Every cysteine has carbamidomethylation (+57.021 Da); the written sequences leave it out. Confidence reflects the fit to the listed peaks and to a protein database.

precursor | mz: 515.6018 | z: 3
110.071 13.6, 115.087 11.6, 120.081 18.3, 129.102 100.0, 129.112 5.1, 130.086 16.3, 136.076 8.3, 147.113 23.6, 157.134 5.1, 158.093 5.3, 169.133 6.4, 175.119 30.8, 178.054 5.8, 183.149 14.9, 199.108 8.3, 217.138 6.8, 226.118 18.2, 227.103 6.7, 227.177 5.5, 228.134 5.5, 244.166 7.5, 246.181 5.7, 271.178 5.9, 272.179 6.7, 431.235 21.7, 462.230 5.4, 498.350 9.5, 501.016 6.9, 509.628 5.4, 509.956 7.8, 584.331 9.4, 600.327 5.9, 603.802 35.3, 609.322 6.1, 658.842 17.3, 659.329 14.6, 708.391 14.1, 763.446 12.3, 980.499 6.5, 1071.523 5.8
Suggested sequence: LPQPEGCPSKLYR - 0.90
Mods: only the fixed ones
Formula: C68H109N19O20S
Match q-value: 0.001
Precursor neutral mass: 1543.784 Da
Fragment ions: y10 2+ = 603.802 | y1 = 175.119 | a2 = 183.149 | y11-NH3 2+ = 659.329 | y6 = 763.446 | imm Y = 136.076 | y8 = 980.499 | y1-NH3 = 158.093

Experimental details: The study's record names Homo sapiens and Mus musculus. For digestion, trypsin was used. The mass spectrometer was Q Exactive.